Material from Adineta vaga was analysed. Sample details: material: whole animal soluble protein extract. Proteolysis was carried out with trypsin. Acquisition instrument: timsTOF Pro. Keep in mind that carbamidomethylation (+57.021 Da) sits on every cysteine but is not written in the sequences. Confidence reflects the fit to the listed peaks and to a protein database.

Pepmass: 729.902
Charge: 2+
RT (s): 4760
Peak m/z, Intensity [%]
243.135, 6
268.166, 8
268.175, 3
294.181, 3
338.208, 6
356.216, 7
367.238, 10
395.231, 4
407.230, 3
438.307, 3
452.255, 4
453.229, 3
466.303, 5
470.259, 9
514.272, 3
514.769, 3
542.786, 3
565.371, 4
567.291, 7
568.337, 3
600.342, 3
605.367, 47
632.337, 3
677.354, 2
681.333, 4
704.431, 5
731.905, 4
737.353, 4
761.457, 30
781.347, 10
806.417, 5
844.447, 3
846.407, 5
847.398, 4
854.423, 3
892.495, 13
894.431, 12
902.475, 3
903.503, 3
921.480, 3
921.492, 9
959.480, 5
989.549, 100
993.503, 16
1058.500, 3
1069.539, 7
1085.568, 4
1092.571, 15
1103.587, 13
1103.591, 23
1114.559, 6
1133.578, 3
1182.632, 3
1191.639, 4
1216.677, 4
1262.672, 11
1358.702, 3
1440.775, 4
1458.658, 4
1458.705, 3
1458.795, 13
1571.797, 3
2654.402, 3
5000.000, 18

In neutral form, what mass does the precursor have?
In daltons, 1457.789, from (m/z − 1.00728) × 2.

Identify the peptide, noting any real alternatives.
EILNPMGVPLTFK
Posterior probability: 0.95

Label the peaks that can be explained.
y2 +FK at 294.181, y3 +T at 395.231, y5 +PL at 605.367, y6 +V at 704.431, y7 +G at 761.457, y8 +M at 892.495, y9 +P at 989.549, y10 +N at 1103.591, y11 +L at 1216.677, b2 +EI at 243.135, b3 +L at 356.216, b4 +N at 470.259, b3-H2O at 338.208, b4-H2O at 452.255, b6-NH3 at 681.333, precursor at 1458.795

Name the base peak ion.
m/z 989.549 = y9; the last 9 residues (PMGVPLTFK), charge 1+.

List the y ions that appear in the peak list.
y2, y3, y5, y6, y7, y8, y9, y10 and y11.